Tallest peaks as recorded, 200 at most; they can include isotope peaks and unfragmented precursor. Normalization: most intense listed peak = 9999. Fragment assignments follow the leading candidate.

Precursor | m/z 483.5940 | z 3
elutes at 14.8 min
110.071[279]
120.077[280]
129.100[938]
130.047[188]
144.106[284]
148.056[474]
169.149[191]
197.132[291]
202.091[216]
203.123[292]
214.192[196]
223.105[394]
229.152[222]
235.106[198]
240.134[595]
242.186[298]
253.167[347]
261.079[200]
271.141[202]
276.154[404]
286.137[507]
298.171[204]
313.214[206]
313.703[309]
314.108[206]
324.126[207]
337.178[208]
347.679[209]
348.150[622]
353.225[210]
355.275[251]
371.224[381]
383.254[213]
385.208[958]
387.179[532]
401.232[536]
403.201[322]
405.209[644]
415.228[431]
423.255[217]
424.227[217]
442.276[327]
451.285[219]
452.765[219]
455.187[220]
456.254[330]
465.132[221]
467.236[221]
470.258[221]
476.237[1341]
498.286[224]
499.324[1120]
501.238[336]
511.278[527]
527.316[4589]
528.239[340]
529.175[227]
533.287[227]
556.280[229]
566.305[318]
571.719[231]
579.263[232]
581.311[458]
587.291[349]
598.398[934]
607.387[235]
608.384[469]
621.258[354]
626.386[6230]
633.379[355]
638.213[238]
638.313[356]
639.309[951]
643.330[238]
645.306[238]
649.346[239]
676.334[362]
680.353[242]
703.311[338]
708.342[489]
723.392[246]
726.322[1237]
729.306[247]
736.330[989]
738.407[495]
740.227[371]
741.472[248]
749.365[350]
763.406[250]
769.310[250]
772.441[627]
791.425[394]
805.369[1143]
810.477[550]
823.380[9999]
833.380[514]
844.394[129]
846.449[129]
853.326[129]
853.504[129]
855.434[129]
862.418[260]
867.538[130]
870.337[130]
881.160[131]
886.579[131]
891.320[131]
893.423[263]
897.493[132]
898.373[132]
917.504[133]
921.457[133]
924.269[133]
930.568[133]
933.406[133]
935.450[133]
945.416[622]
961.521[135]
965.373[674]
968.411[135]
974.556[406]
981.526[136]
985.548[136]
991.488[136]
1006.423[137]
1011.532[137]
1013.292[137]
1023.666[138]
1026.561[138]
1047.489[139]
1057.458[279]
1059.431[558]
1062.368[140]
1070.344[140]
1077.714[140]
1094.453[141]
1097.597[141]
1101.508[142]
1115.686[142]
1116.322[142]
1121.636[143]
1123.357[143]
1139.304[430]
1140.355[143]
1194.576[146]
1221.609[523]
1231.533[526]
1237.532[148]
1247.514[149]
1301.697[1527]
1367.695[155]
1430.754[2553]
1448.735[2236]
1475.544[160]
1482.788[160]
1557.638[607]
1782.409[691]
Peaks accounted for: 130.047 y1-H2O, 148.056 y1, 197.132 internal-VP, 214.192 a2, 235.106 internal-YA, 242.186 b2, 276.154 y2, 286.137 internal-LDG, 313.703 b6 2+, 348.150 internal-PSY, 353.225 b7-H2O 2+, 385.208 internal-DGLV, 387.179 y3-H2O, 403.201 y7-H2O 2+, 405.209 y3, 476.237 y4, 499.324 a5, 527.316 b5, 587.291 b11 2+, 598.398 a6, 608.384 b6-H2O, 626.386 b6, 639.309 y5, 676.334 internal-PSYAEK, 708.342 y6-H2O, 726.322 y6, 805.369 y7-H2O, 810.477 b8, 823.380 y7, 1026.561 b10-H2O, 1301.697 b12
Peptide call: KLDGLVPSYAEKE, probability 99%
Mods: none
Chemical formula: C65H105N15O22
Mass error: +3.0 ppm
Share of listed intensity explained: 50%
Backbone bonds with an ion: 9 of 12
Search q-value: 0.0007
Precursor neutral mass: 1447.760 Da
Residues whose order the peaks leave open: K1-L2, D3-L5

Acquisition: The sample was taken from Homo sapiens. The sample: run type: fraction series; strain: IHW09031; material: HLA-homozygous B lymphoblastoid cells; medium: RPMI with 15% fetal bovine serum and sodium pyruvate; extract: HLA-DQ-bound peptides (SPVL3 antibody affinity eluate); fraction: RP-HPLC fraction 20. No protease was added before measurement. The mass spectrometer was TripleTOF 5600.